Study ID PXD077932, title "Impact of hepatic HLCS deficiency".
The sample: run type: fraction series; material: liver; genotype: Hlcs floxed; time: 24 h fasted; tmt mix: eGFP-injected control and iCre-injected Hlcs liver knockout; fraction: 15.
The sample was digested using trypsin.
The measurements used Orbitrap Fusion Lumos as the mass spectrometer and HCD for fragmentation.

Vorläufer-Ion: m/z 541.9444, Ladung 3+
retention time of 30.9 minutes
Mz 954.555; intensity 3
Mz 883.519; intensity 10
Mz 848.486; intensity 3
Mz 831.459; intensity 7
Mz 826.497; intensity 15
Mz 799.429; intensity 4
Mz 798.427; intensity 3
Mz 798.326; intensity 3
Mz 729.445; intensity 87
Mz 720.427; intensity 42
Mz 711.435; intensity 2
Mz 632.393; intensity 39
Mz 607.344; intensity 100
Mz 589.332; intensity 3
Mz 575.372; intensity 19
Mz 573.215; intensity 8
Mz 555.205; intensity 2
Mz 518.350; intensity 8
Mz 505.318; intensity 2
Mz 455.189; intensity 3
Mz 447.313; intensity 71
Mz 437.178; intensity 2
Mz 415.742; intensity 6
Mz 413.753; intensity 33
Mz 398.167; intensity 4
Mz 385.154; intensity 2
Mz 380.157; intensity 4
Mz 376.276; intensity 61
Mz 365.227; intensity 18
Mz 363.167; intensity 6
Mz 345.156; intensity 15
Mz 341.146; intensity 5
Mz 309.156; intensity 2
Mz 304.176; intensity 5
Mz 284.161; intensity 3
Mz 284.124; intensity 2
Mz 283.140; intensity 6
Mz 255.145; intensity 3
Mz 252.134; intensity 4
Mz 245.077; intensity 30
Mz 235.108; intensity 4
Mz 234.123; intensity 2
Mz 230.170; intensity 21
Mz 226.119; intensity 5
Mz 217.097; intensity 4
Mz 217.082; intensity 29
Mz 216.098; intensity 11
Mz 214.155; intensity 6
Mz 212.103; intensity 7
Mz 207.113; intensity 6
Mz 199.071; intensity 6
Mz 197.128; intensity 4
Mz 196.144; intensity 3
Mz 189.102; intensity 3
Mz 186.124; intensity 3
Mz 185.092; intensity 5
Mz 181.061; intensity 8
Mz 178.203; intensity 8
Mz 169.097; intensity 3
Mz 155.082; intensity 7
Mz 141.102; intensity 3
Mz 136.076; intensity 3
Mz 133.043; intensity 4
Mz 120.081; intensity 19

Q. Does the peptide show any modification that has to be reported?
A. Yes, as follows: a TMT 6/10/11-plex tag on K16.

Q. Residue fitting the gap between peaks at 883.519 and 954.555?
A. The residue mass of alanine (A) is 71.037, which matches the gap of 71.036.

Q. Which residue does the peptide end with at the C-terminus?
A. It is lysine (K).

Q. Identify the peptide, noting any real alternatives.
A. DEVDGGPAGPPGGAAK(tmt) - 99%

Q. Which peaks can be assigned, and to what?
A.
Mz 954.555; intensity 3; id y9
Mz 883.519; intensity 10; id y8
Mz 848.486; intensity 3; id unassigned
Mz 831.459; intensity 7; id unassigned
Mz 826.497; intensity 15; id y7
Mz 799.429; intensity 4; id unassigned
Mz 798.427; intensity 3; id unassigned
Mz 798.326; intensity 3; id b9
Mz 729.445; intensity 87; id y6
Mz 720.427; intensity 42; id unassigned
Mz 711.435; intensity 2; id unassigned
Mz 632.393; intensity 39; id y5
Mz 607.344; intensity 100; id unassigned
Mz 589.332; intensity 3; id unassigned
Mz 575.372; intensity 19; id y4
Mz 573.215; intensity 8; id b6
Mz 555.205; intensity 2; id b6-18
Mz 518.350; intensity 8; id y3
Mz 505.318; intensity 2; id unassigned
Mz 455.189; intensity 3; id unassigned
Mz 447.313; intensity 71; id y2
Mz 437.178; intensity 2; id unassigned
Mz 415.742; intensity 6; id unassigned
Mz 413.753; intensity 33; id y7^2
Mz 398.167; intensity 4; id unassigned
Mz 385.154; intensity 2; id unassigned
Mz 380.157; intensity 4; id unassigned
Mz 376.276; intensity 61; id y1
Mz 365.227; intensity 18; id y6^2
Mz 363.167; intensity 6; id unassigned
Mz 345.156; intensity 15; id unassigned
Mz 341.146; intensity 5; id unassigned
Mz 309.156; intensity 2; id int. GPPG
Mz 304.176; intensity 5; id unassigned
Mz 284.161; intensity 3; id unassigned
Mz 284.124; intensity 2; id unassigned
Mz 283.140; intensity 6; id int. GGPA
Mz 255.145; intensity 3; id unassigned
Mz 252.134; intensity 4; id int. GPP
Mz 245.077; intensity 30; id b2
Mz 235.108; intensity 4; id unassigned
Mz 234.123; intensity 2; id unassigned
Mz 230.170; intensity 21; id intact tag
Mz 226.119; intensity 5; id int. GPA
Mz 217.097; intensity 4; id unassigned
Mz 217.082; intensity 29; id a2
Mz 216.098; intensity 11; id unassigned
Mz 214.155; intensity 6; id unassigned
Mz 212.103; intensity 7; id int. GGP
Mz 207.113; intensity 6; id unassigned
Mz 199.071; intensity 6; id unassigned
Mz 197.128; intensity 4; id unassigned
Mz 196.144; intensity 3; id unassigned
Mz 189.102; intensity 3; id unassigned
Mz 186.124; intensity 3; id unassigned
Mz 185.092; intensity 5; id unassigned
Mz 181.061; intensity 8; id unassigned
Mz 178.203; intensity 8; id unassigned
Mz 169.097; intensity 3; id int. PA
Mz 155.082; intensity 7; id int. GP
Mz 141.102; intensity 3; id int. PA-28
Mz 136.076; intensity 3; id unassigned
Mz 133.043; intensity 4; id unassigned
Mz 120.081; intensity 19; id unassigned

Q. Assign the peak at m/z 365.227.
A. The signal at m/z 365.227 is annotated y6^2: the last 6 residues (PGGAAK), charge 2+.

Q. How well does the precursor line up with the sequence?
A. Compared with the calculated m/z (541.9440), the error amounts to +0.7 ppm.